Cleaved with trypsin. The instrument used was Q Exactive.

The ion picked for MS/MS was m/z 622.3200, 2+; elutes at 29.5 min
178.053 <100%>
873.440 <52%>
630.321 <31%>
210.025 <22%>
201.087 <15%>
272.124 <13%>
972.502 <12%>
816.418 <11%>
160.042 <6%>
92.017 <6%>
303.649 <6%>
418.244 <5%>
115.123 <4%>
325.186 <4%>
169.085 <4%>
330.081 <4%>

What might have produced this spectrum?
{"EAAVGSVPDAATR": 0.99}

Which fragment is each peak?
873.440 = y9+ | 630.321 = y6+ | 201.087 = b2+ | 272.124 = b3+ | 972.502 = y10+ | 816.418 = y8+ | 418.244 = y4+